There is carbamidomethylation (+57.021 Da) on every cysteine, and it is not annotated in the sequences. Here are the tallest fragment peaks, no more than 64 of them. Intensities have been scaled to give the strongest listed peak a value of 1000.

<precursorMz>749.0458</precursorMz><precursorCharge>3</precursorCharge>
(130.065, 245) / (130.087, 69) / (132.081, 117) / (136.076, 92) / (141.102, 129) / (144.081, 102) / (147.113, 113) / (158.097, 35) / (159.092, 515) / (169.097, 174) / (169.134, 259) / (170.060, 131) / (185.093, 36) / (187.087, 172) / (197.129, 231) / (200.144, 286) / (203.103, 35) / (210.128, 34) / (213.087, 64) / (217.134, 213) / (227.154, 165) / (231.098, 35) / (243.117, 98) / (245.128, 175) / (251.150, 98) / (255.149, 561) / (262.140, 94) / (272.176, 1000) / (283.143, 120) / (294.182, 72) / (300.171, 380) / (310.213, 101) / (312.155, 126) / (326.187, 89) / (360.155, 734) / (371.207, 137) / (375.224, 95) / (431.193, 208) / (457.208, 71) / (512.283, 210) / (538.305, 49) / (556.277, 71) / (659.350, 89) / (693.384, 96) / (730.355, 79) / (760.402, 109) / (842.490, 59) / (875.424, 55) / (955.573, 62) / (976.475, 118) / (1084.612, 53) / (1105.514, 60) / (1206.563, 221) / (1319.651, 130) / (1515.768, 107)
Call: WLAPFDPVLTETDTFHLDK
Estimated probability: 0.99
Chemical formula: C106H153N23O31
Share of listed intensity explained: 54%
Backbone bonds with an ion: 14 of 18
Species: Equus caballus
Observed mass: 2244.116 Da
Residues the ladder does not order: W1-L2, P4-D6, P7-V8
Peaks accounted for:
147.113  y1
262.140  y2
375.224  y3
512.283  y4
659.350  y5
760.402  y6
875.424  y7
976.475  y8
1105.514  y9
1206.563  y10
1319.651  y11
1515.768  y13
300.171  b2
371.207  b3
730.355  b6
130.087  y1-17
272.176  a2
310.213  PVL internal
312.155  DPV internal
360.155  PFD internal
431.193  APFD internal
457.208  PFDP internal
556.277  PFDPV internal
159.092  immonium W

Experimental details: Source organism: Equus caballus. Sample details: material: synovial fluid; health: healthy; collection: post mortem, abattoir; extract: ProteoMiner low-abundance protein enrichment, on-bead tryptic digest. The proteins underwent trypsin digestion. MS instrument: Q Exactive.